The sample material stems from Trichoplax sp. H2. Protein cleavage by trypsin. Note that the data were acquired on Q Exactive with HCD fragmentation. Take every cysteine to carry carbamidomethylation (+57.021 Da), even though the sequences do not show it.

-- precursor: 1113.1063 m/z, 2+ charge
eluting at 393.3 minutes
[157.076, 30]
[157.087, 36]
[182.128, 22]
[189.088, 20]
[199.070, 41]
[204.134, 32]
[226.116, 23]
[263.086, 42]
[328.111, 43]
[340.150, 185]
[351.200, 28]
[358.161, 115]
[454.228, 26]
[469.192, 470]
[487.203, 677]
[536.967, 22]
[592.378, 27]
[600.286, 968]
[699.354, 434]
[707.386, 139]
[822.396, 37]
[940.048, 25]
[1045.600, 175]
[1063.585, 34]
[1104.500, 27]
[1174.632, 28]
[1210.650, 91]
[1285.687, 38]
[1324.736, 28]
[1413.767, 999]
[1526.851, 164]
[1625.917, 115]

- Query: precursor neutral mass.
  By the relation M = (m/z − 1.00728) × 2, M is 2224.198 Da.

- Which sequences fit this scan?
  (+42.01)-VDTEIVLPAAEPQEVKLFGK (0.99)

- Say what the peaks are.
  204.134 → y2
351.200 → y3
592.378 → y5
1045.600 → y9
1174.632 → y10
1413.767 → y13
707.386 → y13^2
1526.851 → y14
1625.917 → y15
358.161 → b3
487.203 → b4
600.286 → b5
699.354 → b6
340.150 → b3-18
469.192 → b4-18
226.116 → internal PQ
454.228 → internal PQEV

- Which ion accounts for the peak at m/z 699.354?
  For m/z 699.354, the assignment is b6: the first 6 residues (VDTEIV), charge 1+.

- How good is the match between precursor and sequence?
  Error in ppm: -0.5 (calculated m/z 1113.1068).

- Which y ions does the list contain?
  y2, y3, y5, y9, y10, y13, y14 and y15.